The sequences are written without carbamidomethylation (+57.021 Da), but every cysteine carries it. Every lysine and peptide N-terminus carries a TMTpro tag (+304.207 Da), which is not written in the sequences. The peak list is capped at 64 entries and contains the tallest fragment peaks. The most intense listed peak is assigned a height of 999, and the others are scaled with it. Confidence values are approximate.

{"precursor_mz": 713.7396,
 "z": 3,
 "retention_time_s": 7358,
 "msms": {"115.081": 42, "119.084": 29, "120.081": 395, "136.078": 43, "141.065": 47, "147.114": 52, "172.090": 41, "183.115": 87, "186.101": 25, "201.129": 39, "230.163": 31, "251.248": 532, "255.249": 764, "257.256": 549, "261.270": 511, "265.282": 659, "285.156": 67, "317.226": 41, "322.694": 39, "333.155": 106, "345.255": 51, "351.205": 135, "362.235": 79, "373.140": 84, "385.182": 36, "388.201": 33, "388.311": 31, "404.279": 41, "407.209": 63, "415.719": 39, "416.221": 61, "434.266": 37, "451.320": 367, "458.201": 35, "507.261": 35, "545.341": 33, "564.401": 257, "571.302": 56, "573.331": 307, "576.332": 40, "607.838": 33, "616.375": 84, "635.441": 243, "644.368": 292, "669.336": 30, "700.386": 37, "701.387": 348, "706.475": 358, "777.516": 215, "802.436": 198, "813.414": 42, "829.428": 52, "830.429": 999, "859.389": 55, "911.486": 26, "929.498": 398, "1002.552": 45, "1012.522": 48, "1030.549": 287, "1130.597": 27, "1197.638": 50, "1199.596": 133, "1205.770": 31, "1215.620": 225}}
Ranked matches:
1. GPNAGEVTQGFAAALK	confident
Chemical formula: C83[13C]14H157N21[15N]4O28; Calculated monoisotopic mass: 2138.1981 Da; Backbone bonds with an ion: 13 of 15; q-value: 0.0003; Neutral mass: 2138.197 Da; Specificity: one end was not made by the enzyme; Order taken from the database: P2-N3, Q9-G10
Ion assignments: 451.320 = y1; 564.401 = y2; 635.441 = y3; 706.475 = y4; 777.516 = y5; 362.235 = b1; 573.331 = b3; 644.368 = b4; 701.387 = b5; 830.429 = b6; 929.498 = b7; 1030.549 = b8; 1215.620 = b10; 813.414 = b6-NH3; 911.486 = b7-H2O; 1012.522 = b8-H2O; 545.341 = a3; 616.375 = a4; 802.436 = a6; 1002.552 = a8; 333.155 = internal-QGF; 120.081 = F immonium

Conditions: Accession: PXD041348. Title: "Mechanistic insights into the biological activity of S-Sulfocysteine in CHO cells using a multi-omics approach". The sample under study is from Cricetulus griseus. Sample conditions: run type: fraction series; strain: CHO-K1 GS; material: cells; extract: tryptic peptides, high pH reversed-phase fraction; fraction: fraction 3. Enzyme: trypsin. The instrument was timsTOF Pro.